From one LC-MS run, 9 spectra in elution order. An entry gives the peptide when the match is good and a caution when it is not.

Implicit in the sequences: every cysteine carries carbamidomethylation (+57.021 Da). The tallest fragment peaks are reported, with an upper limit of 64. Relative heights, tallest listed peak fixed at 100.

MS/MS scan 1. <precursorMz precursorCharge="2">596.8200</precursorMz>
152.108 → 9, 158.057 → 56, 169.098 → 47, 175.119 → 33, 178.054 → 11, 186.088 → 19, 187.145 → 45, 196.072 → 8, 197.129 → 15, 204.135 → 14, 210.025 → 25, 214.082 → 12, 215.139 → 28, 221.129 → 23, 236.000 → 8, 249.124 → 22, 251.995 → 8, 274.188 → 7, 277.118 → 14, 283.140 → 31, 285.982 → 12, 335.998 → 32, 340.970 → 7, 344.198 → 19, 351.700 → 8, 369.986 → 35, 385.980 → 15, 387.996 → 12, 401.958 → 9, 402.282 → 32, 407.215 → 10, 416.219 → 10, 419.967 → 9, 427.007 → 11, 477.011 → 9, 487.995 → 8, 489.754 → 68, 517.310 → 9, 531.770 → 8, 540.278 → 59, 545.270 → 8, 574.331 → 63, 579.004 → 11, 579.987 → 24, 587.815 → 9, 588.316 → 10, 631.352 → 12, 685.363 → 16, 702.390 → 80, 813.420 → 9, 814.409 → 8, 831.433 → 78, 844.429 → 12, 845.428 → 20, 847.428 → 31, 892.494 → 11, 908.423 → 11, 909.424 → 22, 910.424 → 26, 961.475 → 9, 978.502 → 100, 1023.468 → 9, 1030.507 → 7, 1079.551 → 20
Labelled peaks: y1 (175.119), y2 (274.188), y3 (402.282), y4 (517.310), y5 (574.331), y6 (702.390), y6++ (351.700), y7 (831.433), y7++ (416.219), y8 (978.502), y8++ (489.754), y9 (1079.551), y9++ (540.278), b2 (215.139), y6-NH3 (685.363), y7-H2O (813.420), y7-NH3 (814.409), y7-H2O++ (407.215), y8-NH3 (961.475), y9-NH3++ (531.770), b2-H2O (197.129), b3-H2O (344.198), a2 (187.145), precursor-H2O++ (587.815), QG internal (186.088), TF-CO internal (221.129), TF internal (249.124), FE internal (277.118), precursor-H2O++ 13C (588.316)
Top hit: LTFEQGDKVR (confidence 99%)
Elemental formula: C52H85N15O17
Cleavages seen: 9 of 9
Observed mass: 1191.625 Da

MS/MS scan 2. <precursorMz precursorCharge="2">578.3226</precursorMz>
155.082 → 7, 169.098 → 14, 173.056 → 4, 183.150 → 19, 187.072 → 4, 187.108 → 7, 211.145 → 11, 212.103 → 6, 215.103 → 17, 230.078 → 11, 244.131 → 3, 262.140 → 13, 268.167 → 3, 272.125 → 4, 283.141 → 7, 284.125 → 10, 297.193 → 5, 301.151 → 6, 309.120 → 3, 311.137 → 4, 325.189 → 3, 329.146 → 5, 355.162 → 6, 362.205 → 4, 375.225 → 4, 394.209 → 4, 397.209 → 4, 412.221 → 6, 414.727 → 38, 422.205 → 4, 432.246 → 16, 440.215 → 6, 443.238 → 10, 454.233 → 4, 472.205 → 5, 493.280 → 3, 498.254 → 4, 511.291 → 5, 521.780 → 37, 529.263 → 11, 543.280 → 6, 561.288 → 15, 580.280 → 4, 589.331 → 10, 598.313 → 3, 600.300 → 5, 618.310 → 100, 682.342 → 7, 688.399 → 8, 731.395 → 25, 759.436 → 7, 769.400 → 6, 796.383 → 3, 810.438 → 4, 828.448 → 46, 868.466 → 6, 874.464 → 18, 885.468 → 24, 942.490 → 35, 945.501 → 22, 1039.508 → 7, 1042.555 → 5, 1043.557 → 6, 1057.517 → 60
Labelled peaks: y3 (362.205), y5 (589.331), y6 (688.399), y7 (759.436), y8 (874.464), y9 (945.501), y10 (1042.555), y10++ (521.780), b2 (211.145), b4 (397.209), a2 (183.150), y10 13C (1043.557)
Top hit: LPADAVNLNTK (confidence 99%)
Elemental formula: C50H86N14O17
Cleavages seen: 7 of 10
Observed mass: 1154.631 Da

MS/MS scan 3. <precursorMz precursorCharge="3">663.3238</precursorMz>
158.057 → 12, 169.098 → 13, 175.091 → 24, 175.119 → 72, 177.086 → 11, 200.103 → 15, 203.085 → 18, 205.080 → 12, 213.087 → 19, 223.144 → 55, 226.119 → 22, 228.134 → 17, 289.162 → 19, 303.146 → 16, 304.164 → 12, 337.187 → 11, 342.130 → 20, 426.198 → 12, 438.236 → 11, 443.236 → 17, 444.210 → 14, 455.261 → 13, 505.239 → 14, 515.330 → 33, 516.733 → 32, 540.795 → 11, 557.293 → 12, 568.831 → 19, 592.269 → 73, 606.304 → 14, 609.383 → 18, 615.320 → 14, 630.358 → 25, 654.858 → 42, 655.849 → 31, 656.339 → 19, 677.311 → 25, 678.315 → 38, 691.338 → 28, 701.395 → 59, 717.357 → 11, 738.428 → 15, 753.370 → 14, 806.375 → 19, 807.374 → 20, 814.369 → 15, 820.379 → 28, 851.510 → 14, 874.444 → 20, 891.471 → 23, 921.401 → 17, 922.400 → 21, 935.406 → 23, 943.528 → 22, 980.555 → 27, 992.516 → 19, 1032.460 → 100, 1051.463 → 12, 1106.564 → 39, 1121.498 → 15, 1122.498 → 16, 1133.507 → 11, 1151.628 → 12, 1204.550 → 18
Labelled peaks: y1 (175.119), y2 (289.162), y4 (505.239), y5 (592.269), y6 (691.338), y7 (820.379), y8 (935.406), y9 (1032.460), y9++ (516.733), y10 (1133.507), y11 (1204.550), b5 (444.210), b6 (557.293), b3-H2O (226.119), b5-H2O (426.198), PDE internal (342.130)
Top hit: GSVEAIVQATPDEVSSENR (confidence 99%)
Elemental formula: C81H134N24O34
Cleavages seen: 12 of 18
Observed mass: 1986.950 Da

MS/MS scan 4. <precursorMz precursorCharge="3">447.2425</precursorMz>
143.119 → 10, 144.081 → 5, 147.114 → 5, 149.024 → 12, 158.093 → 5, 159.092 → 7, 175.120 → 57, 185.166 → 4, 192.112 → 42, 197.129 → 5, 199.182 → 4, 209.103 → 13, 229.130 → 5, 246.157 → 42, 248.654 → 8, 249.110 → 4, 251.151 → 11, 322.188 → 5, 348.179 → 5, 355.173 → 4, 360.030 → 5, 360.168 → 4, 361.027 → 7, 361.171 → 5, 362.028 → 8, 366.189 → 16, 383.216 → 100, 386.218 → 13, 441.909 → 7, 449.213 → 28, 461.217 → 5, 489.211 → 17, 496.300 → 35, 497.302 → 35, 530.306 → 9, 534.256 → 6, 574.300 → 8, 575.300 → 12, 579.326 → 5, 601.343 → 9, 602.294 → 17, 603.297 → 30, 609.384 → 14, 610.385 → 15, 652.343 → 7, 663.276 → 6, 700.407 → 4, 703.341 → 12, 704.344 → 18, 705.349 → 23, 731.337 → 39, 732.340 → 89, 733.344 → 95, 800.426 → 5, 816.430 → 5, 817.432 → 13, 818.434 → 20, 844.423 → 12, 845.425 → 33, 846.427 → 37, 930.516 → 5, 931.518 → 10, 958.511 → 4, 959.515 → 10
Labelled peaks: y1 (175.120), y4 (496.300), y4++ (248.654), y5 (609.384), b6 (731.337), b7 (844.423), y1-NH3 (158.093), y8-H2O (931.518), b10-H2O++ (574.300), a6 (703.341), a7 (816.430)
Top hit: YINQDPIHALR (confidence 50%); another sequence or form (confidence 50%)
Observed mass: 1338.706 Da

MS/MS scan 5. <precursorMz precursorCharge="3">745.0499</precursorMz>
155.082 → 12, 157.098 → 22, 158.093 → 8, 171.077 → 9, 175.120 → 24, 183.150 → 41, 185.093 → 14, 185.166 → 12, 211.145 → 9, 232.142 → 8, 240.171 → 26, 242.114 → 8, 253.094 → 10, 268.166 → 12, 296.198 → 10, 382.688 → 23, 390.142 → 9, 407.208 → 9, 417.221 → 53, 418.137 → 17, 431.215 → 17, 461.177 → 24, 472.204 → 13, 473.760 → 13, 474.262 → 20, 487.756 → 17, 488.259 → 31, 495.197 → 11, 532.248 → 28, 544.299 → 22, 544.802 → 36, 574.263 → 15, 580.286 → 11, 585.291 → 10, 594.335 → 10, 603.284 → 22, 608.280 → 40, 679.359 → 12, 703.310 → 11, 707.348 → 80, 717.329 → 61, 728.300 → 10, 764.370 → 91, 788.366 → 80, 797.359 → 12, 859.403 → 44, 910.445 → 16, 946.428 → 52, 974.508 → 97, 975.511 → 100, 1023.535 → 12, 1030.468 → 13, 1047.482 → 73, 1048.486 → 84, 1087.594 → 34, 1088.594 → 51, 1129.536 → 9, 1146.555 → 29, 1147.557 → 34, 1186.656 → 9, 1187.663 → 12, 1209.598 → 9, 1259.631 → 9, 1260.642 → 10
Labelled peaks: y1 (175.120), y2 (232.142), y4 (417.221), y5 (532.248), y6 (603.284), y7 (717.329), y8 (788.366), y9 (859.403), y10 (946.428), y11 (1047.482), y12 (1146.555), y13 (1259.631), b2 (253.094), b5 (495.197), b6 (608.280), b7 (707.348), b8 (764.370), b8++ (382.688), b9++ (431.215), b10 (974.508), b10++ (487.756), b11 (1087.594), b11++ (544.299), b12 (1186.656), y1-NH3 (158.093), y12-NH3 (1129.536), b14-NH3++ (679.359), a6 (580.286), GP internal (155.082), VG internal (157.098), PI-CO internal (183.150), PI internal (211.145), GPI internal (268.166), b10 13C (975.511), y11 13C (1048.486), y12 13C (1147.557), b12 13C (1187.663), y13 13C (1260.642)
Top hit: HDNAGLVGPIIVTSAANADANGR (confidence 99%)
Elemental formula: C93H153N31O33
Cleavages seen: 18 of 22
Observed mass: 2232.128 Da

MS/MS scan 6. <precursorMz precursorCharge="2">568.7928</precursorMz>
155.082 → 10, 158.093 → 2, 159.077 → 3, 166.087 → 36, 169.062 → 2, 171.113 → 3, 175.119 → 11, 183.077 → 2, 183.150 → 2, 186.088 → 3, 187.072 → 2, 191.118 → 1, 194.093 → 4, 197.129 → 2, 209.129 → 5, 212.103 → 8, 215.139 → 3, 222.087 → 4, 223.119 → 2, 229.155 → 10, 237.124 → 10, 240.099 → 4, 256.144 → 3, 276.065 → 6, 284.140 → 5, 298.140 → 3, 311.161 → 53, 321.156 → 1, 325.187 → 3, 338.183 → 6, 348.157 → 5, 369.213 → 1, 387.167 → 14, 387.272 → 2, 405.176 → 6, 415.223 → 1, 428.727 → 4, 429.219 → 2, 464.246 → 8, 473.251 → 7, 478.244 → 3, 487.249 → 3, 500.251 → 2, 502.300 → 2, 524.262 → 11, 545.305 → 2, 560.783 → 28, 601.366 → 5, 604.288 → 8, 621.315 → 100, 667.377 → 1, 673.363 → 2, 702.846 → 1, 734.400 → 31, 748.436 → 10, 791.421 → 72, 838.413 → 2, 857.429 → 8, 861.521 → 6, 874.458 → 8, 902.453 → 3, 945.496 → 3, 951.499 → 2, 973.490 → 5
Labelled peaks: y1 (175.119), y3 (387.272), y4 (502.300), y5 (601.366), y6 (748.436), y7 (861.521), b2 (276.065), y1-NH3 (158.093)
Top hit: DCLFVDVLR (confidence 90%)
Elemental formula: C50H81N13O15S
Cleavages seen: 6 of 8
Observed mass: 1135.571 Da

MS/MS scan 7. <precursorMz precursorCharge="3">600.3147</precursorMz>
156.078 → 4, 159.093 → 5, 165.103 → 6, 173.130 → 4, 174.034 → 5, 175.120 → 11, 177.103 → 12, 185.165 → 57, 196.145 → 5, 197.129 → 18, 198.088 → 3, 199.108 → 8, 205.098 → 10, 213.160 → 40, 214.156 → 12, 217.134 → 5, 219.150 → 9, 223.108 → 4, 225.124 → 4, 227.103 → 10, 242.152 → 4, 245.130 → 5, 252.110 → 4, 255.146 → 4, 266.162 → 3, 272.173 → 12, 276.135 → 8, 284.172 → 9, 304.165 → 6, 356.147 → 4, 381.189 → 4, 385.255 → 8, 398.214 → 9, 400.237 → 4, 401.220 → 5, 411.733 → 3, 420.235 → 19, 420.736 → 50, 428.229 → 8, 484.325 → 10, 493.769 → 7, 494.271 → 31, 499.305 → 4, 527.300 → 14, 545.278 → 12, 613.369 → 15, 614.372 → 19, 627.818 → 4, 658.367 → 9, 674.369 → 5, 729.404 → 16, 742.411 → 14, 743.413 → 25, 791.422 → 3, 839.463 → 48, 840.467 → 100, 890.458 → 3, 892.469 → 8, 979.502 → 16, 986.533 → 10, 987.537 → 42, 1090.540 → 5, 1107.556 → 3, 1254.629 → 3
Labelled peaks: y2 (284.172), y3 (398.214), y4 (545.278), y5 (658.367), y6 (729.404), y7 (892.469), y8 (979.502), y9 (1107.556), y10++ (627.818), b2 (242.152), y2-H2O (266.162), y3-NH3 (381.189), y9-NH3 (1090.540), b2-NH3 (225.124), b4-H2O (428.229), b5-H2O (527.300), b6-H2O (674.369), a2 (214.156)
Top hit: QIGFVFQSYALFNHK (confidence 99%)
Elemental formula: C87H123N21O21
Cleavages seen: 10 of 14
Observed mass: 1797.922 Da
Another precursor seems to contribute: LVFPEEVLPR [z=2] - y1 (175.120), b2 (213.160), y2 (272.173), y3 (385.255), y4 (484.325), y5 (613.369), y6 (742.411), y7 (839.463), y8 (986.533)

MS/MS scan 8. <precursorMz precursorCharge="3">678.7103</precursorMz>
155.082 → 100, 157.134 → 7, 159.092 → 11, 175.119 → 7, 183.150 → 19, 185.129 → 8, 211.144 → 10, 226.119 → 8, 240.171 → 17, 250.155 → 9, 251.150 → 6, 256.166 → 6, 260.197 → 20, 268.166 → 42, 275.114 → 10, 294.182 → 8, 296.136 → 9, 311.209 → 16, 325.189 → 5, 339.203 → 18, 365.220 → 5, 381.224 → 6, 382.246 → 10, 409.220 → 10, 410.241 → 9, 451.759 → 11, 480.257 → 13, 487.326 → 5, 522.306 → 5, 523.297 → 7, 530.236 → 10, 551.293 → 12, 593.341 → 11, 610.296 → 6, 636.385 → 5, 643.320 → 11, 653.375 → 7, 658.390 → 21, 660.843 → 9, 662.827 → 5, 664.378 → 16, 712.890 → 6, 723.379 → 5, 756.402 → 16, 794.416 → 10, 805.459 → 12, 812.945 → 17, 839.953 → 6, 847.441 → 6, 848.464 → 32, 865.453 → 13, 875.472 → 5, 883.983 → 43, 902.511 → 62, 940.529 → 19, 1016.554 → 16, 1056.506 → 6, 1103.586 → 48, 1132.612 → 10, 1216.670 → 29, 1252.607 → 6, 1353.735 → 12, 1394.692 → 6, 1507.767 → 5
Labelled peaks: y2 (260.197), y4 (487.326), y6 (658.390), y7 (805.459), y8 (902.511), y8++ (451.759), y9 (1016.554), y10 (1103.586), y11 (1216.670), y12 (1353.735), y13++ (712.890), y14++ (756.402), y15++ (812.945), y16++ (848.464), y17++ (883.983), y18++ (940.529), b2 (155.082), b3 (268.166), b4 (339.203), b5 (410.241), b12 (1132.612), y16-NH3++ (839.953), y17-NH3++ (875.472), b3-H2O (250.155), a3 (240.171), a4 (311.209), a5 (382.246), LA-CO internal (157.134), PL-CO internal (183.150), LA internal (185.129), PL internal (211.144), HL internal (251.150), LAA internal (256.166), SAH internal (296.136), LSAH internal (409.220), PFGNN internal (530.236), PFGNNI internal (643.320)
Top hit: GPLAALSAHLSNPFGNNILK (confidence 99%)
Elemental formula: C92H148N26O26
Cleavages seen: 15 of 19
Observed mass: 2033.109 Da

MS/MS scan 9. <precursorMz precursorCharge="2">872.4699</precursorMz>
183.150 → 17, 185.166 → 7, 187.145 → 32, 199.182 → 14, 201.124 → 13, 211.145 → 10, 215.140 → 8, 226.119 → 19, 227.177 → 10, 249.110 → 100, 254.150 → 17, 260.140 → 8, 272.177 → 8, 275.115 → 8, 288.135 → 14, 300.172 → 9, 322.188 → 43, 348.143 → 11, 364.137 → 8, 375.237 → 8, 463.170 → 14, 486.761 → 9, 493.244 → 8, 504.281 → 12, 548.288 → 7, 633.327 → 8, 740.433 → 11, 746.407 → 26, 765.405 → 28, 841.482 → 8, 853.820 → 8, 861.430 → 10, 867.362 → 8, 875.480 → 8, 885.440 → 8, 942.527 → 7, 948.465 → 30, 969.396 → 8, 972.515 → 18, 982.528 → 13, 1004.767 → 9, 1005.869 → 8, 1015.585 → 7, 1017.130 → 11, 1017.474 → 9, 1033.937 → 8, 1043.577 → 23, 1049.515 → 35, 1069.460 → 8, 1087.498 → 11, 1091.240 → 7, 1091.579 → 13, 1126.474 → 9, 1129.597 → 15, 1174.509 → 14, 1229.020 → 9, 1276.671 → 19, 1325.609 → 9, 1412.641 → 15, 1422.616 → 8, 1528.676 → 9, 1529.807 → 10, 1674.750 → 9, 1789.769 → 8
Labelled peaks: y8 (982.528), y9 (1129.597), y10 (1276.671), y13 (1529.807), y13++ (765.405), b2 (215.140), a2 (187.145)
Top hit: TLPGVFFFYDLSPIK (confidence 90%)
Elemental formula: C88H126N16O21
Cleavages seen: 4 of 14
Observed mass: 1742.925 Da

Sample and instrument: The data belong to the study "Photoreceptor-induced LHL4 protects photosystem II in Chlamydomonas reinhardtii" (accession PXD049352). The sample under study is from Chlamydomonas reinhardtii. The sample was digested using trypsin. Tandem mass spectra were obtained on Orbitrap Exploris 480.